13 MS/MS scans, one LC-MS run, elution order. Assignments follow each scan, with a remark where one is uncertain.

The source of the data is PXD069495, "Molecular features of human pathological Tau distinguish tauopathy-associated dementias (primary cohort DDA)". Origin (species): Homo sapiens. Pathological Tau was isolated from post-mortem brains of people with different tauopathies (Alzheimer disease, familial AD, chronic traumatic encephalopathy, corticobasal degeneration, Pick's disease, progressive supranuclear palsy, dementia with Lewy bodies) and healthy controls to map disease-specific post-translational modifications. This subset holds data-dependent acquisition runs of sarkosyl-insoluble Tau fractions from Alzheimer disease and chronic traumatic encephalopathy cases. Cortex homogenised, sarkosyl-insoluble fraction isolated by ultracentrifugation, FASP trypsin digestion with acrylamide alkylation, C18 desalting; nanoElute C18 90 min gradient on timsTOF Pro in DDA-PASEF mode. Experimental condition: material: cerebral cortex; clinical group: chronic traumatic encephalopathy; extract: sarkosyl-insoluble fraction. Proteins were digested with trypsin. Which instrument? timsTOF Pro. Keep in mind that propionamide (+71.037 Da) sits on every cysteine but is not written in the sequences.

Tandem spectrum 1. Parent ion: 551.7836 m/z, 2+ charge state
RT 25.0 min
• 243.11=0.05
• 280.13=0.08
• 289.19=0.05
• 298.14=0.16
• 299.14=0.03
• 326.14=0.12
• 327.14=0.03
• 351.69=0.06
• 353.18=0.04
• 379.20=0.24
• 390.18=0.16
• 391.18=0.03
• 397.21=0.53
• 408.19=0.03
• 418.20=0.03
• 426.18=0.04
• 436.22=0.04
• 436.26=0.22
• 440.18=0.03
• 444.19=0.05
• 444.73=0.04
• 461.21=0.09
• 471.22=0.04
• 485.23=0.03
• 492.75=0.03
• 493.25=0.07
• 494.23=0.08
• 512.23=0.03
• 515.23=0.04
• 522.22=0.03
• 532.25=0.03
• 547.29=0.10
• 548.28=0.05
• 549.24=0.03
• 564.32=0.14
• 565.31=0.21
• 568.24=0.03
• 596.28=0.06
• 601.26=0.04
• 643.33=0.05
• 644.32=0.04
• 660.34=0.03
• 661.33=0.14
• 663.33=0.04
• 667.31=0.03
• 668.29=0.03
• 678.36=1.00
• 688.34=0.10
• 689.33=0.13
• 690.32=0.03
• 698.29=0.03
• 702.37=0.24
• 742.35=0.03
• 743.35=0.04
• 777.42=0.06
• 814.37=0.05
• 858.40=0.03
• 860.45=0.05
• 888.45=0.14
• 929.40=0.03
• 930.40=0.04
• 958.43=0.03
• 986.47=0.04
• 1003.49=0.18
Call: VN[Ammonia-loss]EVNQFAAK, 75%
Peaks accounted for:
289.19 → y3
298.14 → a3
326.14 → b3
390.18 → internal NQF
436.26 → y4
444.73 → y8-H2O(2+)
461.21 → internal NQFA
471.22 → internal EVNQ
522.22 → b5-NH3
547.29 → y5-NH3
564.32 → y5
661.33 → y6-NH3
667.31 → b6
678.36 → y6
777.42 → y7
814.37 → b7
888.45 → y8-H2O
986.47 → y9-NH3
1003.49 → y9

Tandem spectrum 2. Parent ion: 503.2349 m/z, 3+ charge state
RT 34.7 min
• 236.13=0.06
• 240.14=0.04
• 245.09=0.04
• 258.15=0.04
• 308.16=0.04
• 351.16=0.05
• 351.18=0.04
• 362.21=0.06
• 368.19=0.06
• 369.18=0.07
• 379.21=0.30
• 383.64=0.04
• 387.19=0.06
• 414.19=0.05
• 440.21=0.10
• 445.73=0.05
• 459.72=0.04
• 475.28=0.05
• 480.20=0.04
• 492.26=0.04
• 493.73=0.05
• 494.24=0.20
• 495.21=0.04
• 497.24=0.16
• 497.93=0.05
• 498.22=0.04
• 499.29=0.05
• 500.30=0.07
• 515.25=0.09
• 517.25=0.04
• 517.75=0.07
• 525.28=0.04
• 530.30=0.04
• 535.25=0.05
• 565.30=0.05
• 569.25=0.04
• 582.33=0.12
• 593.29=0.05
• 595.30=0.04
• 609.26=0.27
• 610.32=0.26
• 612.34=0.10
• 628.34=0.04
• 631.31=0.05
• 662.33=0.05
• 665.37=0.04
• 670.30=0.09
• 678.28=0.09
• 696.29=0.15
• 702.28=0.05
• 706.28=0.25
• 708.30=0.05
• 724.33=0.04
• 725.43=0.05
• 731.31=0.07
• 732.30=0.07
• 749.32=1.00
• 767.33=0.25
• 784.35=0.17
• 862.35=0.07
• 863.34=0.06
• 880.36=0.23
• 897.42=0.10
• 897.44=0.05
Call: none found

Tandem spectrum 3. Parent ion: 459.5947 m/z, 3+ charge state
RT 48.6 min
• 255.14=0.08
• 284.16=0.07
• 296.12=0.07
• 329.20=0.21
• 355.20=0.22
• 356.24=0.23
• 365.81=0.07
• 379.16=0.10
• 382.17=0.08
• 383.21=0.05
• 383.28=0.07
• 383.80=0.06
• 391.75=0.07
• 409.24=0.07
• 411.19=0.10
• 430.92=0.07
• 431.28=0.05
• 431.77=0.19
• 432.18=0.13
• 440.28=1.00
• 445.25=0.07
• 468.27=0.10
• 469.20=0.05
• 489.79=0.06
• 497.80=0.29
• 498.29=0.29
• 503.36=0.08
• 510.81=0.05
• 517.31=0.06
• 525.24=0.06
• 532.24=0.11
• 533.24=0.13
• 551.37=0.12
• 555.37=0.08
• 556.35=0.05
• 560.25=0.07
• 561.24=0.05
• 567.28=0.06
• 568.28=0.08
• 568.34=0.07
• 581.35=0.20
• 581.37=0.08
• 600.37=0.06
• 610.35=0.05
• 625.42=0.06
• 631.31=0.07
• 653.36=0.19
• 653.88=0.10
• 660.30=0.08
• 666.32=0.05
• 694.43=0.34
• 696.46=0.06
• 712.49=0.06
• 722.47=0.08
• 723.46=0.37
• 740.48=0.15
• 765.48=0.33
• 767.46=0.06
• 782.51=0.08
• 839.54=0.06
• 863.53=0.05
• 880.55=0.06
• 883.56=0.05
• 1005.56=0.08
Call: ADT[Dehydrated]LDPALLRPGR, 55% / AD[Dehydrated]TLDPALLRPGR, 35%
Taxon: Homo sapiens
Peaks accounted for for the leading candidate:
329.20 → y3
356.24 → y6(2+)
383.28 → internal LLR
391.75 → y7(2+)
431.77 → y8-NH3(2+)
440.28 → y8(2+)
468.27 → y4-NH3
497.80 → y9(2+)
551.37 → internal PALLR
581.35 → y5-NH3
653.36 → y12(2+)
666.32 → b7
694.43 → y6-NH3
765.48 → y7-NH3
782.51 → y7

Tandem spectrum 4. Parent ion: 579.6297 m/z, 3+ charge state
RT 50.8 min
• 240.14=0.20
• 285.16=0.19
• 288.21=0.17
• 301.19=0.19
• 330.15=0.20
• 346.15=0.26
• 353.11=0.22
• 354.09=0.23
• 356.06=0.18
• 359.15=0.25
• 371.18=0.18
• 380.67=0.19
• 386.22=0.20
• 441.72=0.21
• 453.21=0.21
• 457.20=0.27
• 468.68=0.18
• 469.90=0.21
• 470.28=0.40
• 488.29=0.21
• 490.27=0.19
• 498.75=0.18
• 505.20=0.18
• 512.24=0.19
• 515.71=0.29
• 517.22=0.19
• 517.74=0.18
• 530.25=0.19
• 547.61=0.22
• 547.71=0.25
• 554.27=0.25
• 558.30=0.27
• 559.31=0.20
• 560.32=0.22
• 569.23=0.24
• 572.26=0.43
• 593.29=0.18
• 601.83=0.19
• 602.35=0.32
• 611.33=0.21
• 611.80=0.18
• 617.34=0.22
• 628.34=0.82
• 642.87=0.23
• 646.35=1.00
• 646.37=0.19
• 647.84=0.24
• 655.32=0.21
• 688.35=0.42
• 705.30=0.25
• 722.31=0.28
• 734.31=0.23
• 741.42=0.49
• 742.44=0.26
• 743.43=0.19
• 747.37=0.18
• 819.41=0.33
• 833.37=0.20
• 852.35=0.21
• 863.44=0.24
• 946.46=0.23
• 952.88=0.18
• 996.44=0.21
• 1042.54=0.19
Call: VFDKDGNGYIS[Dehydrated]AAELR, 60% / VFDKDGNGYISAAE[Dehydrated]LR, 25%
Taxon: Homo sapiens
Peaks accounted for for the leading candidate:
288.21 → y2
470.28 → y4-H2O
488.29 → y4
490.27 → b4
559.31 → y5
628.34 → y6
688.35 → y13(2+)
741.42 → y7
819.41 → y15(2+)
833.37 → b8
996.44 → b9

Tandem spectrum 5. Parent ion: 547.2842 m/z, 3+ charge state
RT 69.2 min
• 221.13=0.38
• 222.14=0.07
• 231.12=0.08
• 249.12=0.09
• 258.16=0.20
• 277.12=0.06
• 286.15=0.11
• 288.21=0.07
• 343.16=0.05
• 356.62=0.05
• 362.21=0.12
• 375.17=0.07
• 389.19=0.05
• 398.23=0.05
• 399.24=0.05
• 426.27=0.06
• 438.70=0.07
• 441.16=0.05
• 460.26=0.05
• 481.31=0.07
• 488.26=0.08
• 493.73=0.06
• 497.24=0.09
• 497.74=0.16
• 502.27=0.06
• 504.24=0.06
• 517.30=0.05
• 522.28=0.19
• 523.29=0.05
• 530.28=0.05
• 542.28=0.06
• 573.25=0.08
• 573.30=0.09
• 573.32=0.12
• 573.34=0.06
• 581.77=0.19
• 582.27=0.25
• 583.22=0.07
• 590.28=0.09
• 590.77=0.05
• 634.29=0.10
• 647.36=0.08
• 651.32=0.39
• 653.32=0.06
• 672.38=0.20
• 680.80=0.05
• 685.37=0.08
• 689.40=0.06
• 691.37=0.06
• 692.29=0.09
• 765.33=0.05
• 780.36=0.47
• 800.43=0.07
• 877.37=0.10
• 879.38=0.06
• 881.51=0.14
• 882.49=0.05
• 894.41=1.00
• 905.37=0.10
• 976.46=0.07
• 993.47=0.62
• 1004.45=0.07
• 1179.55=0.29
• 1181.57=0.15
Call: TFLVWVNEED[Dehydrated]HLR, 85%
Precursor mass error: +9.3 ppm
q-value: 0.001
Taxon: Homo sapiens
Peaks accounted for:
221.13 → a2
249.12 → b2
258.16 → internal VW-CO
286.15 → internal VW
288.21 → y2
343.16 → internal VNE
362.21 → b3
399.24 → internal LVW
438.70 → y7-H2O(2+)
497.24 → y8(2+)
522.28 → y4
581.77 → y9-NH3(2+)
590.28 → y9(2+)
634.29 → y5-NH3
647.36 → b5
651.32 → y5
780.36 → y6
877.37 → y7-NH3
894.41 → y7
993.47 → y8
1179.55 → y9

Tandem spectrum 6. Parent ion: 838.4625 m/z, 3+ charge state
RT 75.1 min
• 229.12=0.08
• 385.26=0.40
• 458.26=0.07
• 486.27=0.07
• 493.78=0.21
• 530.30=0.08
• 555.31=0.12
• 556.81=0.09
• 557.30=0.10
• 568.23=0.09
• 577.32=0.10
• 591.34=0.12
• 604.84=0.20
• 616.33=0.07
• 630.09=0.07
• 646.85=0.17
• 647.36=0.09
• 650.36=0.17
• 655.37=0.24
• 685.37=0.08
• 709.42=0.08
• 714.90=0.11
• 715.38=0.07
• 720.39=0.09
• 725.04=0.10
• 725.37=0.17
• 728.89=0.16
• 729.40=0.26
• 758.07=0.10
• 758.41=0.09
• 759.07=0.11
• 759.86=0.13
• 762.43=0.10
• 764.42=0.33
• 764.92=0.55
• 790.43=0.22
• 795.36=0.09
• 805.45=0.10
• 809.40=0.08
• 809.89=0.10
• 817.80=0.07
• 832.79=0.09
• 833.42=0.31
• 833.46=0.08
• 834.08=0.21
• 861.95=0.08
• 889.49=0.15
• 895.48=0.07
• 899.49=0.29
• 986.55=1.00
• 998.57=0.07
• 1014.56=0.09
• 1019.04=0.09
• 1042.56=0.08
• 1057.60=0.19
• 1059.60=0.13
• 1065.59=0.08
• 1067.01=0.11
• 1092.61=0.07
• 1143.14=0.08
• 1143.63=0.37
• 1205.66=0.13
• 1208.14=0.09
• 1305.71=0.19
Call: not identified

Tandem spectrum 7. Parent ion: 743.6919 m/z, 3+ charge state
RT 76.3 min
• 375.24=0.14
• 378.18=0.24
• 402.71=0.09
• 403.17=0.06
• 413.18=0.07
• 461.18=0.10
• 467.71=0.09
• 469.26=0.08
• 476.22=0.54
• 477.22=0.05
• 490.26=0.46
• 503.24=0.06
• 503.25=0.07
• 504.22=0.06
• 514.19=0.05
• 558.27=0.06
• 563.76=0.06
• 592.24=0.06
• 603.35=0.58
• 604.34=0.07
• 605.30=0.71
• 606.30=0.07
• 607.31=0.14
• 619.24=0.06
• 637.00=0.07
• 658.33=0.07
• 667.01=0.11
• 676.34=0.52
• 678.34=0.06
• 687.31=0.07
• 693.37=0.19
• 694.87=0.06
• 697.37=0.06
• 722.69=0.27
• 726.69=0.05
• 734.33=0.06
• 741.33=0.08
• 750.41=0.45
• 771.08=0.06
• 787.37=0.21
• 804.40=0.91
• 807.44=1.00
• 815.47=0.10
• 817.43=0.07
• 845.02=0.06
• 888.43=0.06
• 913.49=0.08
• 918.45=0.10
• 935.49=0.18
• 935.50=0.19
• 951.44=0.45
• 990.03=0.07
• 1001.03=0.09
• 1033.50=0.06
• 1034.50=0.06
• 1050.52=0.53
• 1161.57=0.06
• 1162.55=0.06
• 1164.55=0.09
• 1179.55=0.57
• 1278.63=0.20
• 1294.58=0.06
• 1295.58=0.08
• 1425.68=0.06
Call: [Formyl]-LHDINAQMVEDQGFLDSLR, 40%
Peaks accounted for:
375.24 → y3
467.71 → b8-NH3(2+)
476.22 → b8(2+)
490.26 → y4
603.35 → y5
750.41 → y6
807.44 → y7
918.45 → y16(2+)
935.49 → y8
951.44 → b8
1033.50 → b9-NH3
1034.50 → b9-NH3 13C
1050.52 → b9
1161.57 → y10-H2O
1162.55 → y10-NH3
1179.55 → b10
1278.63 → y11
1294.58 → b11
1295.58 → b11 13C

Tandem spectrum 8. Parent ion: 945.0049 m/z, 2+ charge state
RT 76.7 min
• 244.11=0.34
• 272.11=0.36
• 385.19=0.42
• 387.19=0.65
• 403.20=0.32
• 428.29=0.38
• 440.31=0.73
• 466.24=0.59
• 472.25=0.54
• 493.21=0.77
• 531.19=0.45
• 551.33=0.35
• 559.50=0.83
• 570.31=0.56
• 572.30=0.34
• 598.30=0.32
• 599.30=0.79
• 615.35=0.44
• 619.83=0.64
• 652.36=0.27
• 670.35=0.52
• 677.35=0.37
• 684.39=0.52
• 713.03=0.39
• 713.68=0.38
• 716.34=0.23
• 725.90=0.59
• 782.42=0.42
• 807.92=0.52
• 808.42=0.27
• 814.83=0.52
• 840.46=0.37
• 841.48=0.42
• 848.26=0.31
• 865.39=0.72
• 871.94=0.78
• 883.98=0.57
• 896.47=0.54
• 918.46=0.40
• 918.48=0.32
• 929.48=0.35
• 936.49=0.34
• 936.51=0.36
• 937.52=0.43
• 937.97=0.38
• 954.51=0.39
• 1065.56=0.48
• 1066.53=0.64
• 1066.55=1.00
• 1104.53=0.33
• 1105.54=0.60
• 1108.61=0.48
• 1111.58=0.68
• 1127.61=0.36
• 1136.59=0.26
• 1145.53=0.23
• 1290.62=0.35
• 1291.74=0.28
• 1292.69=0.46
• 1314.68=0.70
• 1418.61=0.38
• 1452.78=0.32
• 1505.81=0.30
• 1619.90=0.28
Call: PCIGGVILFHETLYQK, 99%
Precursor mass error: +1.9 ppm
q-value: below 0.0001
Taxon: Homo sapiens
Peaks accounted for:
244.11 → a2
272.11 → b2
385.19 → b3
551.33 → y4
570.31 → a6
598.30 → b6
652.36 → y5
807.92 → b14(2+)
871.94 → b15(2+)
896.47 → y15(2+)
918.46 → y7
936.49 → precursor-NH3(2+)
1108.61 → b10

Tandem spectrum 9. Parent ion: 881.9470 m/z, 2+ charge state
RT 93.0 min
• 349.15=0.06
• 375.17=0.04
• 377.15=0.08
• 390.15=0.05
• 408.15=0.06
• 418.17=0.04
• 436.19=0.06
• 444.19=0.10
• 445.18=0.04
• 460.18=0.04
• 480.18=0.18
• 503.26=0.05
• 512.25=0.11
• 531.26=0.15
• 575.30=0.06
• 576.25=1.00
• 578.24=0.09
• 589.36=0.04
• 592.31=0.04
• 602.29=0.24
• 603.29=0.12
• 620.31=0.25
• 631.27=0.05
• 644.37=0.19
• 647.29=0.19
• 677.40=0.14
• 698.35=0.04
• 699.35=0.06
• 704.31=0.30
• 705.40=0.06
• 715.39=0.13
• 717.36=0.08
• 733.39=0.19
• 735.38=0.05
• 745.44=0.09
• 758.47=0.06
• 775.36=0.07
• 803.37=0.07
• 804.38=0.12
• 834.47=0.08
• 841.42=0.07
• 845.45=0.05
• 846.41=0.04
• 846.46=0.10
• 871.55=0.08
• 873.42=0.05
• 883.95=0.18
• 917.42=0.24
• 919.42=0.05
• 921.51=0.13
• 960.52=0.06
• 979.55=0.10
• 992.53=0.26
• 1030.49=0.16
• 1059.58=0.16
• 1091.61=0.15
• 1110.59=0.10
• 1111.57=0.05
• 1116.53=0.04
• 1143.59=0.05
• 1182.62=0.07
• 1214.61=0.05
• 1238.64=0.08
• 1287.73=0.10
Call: SNFSLAILNVGAPAAGM[Oxidation]N, 98%
Precursor mass error: +4.2 ppm
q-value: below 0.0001
Taxon: Homo sapiens
Peaks accounted for:
349.15 → b3
390.15 → y4-H2O
408.15 → y4
418.17 → b4-H2O
436.19 → b4
444.19 → internal PAAGM[Oxidation]
512.25 → y6-CH4SO
531.26 → b5-H2O
576.25 → y6
602.29 → b6-H2O
603.29 → b6-NH3
620.31 → b6
647.29 → y7
704.31 → y8
705.40 → a7
715.39 → b7-H2O
733.39 → b7
803.37 → y9
846.46 → b8
873.42 → precursor-NH3(2+)
917.42 → y10
960.52 → b9
1030.49 → y11
1059.58 → b10
1143.59 → y12
1214.61 → y13

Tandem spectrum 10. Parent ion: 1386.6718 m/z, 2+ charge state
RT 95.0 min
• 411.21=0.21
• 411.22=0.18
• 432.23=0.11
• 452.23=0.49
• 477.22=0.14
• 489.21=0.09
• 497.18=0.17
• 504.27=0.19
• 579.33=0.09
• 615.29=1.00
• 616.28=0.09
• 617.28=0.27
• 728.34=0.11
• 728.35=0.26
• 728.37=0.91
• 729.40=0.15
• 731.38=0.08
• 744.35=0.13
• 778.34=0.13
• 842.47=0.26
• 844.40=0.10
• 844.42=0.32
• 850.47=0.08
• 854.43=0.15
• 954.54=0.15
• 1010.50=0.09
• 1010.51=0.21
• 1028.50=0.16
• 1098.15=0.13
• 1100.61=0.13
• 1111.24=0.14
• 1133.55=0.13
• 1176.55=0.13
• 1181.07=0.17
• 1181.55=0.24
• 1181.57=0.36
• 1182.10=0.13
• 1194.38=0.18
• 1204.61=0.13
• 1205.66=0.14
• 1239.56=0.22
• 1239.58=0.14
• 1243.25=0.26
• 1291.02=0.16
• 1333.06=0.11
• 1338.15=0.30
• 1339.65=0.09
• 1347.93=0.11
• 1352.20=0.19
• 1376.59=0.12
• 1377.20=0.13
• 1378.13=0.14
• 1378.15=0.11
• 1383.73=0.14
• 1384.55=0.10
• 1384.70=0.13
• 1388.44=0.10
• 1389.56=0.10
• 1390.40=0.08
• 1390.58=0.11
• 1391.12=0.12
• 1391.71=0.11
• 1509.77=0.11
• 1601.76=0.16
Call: VPVDPATYGQFYGGDSYIILYNYR isolated at M+1, 65%
Peaks accounted for:
411.22 → b4
452.23 → y3
615.29 → y4
728.37 → y5
954.54 → y7
1010.50 → b10-H2O
1028.50 → b10
1181.07 → y20(2+)
1181.57 → y20(2+) 13C

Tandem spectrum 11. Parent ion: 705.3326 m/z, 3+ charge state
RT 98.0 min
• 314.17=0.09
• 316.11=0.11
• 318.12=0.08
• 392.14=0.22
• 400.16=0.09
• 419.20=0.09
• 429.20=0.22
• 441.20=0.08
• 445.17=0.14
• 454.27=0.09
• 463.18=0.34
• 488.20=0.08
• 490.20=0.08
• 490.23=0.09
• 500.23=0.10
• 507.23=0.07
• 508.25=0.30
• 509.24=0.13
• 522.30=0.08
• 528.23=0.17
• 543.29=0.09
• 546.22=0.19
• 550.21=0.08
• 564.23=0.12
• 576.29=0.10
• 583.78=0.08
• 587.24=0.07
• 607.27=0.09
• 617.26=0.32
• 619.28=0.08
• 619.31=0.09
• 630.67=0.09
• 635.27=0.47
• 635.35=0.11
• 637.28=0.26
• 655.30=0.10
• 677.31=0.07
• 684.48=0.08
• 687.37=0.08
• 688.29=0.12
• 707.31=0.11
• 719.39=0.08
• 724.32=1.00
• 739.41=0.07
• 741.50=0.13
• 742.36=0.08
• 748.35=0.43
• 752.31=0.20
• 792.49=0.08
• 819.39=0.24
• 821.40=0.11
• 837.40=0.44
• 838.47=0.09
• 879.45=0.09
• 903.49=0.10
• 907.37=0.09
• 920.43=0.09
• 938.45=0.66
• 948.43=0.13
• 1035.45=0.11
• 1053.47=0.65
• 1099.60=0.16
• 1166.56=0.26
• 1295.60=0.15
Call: TAFDEAIAELDTLSEES[Dehydrated]YK, 50% / TAFDEAIAELDTLSEE[Dehydrated]SYK, 35%
Taxon: Homo sapiens
Peaks accounted for for the leading candidate:
314.17 → internal EAI
316.11 → internal DEA
392.14 → internal FDE
419.20 → y7(2+)
429.20 → internal DEAI
463.18 → internal AFDE
490.23 → y4-H2O
508.25 → y4
546.22 → b5-H2O
564.23 → b5
583.78 → y10(2+)
607.27 → a6
617.26 → b6-H2O
619.28 → y5-H2O
635.27 → b6
637.28 → y5
724.32 → y6
748.35 → b7
819.39 → b8
837.40 → y7
920.43 → y8-H2O
938.45 → y8
948.43 → b9
1053.47 → y9
1166.56 → y10
1295.60 → y11

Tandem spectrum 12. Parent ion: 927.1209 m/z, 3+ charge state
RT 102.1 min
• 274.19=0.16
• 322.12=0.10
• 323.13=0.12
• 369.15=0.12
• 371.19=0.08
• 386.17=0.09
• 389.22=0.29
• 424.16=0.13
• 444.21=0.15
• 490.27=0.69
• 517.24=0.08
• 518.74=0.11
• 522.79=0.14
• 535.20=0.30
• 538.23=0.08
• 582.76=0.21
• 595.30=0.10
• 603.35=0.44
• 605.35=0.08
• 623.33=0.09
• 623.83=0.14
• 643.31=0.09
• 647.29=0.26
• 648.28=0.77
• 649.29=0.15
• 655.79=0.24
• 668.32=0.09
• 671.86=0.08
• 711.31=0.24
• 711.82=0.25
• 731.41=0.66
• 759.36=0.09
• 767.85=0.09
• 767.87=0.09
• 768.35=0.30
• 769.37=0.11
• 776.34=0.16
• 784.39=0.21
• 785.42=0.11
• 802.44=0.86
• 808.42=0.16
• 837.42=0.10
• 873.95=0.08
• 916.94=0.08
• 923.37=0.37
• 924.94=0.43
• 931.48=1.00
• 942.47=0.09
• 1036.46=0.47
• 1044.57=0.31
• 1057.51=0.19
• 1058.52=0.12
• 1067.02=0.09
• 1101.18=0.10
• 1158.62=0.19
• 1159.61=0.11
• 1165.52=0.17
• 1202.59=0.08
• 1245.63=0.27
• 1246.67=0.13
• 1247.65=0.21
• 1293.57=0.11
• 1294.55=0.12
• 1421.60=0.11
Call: not identified

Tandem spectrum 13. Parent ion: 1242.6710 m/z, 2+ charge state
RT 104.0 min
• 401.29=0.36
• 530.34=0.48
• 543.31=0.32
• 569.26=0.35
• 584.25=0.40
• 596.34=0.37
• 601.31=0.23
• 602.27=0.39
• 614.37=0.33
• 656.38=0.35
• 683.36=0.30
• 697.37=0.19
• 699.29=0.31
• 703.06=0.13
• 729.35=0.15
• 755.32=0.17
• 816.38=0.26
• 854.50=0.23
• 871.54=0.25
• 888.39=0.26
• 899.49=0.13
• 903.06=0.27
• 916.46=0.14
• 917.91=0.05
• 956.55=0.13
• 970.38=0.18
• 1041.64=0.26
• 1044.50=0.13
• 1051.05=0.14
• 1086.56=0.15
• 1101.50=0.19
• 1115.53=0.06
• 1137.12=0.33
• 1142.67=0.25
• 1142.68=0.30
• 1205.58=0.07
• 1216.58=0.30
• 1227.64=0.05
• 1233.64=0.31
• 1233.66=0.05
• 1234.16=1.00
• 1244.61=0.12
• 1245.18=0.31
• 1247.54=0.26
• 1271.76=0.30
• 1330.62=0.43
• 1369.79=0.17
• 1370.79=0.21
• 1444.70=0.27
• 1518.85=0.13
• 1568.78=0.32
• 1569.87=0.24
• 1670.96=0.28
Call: ITLGCAADVEAVQTGLDLLEILR, 80%
Peaks accounted for:
401.29 → y3
530.34 → y4
683.36 → b7-H2O
816.38 → b8
854.50 → y7-NH3
1041.64 → y9
1044.50 → b10
1115.53 → b11
1142.68 → y10
1233.66 → precursor-H2O(2+)
1234.16 → precursor-NH3(2+)
1369.79 → y12
1370.79 → y12 13C
1569.87 → y14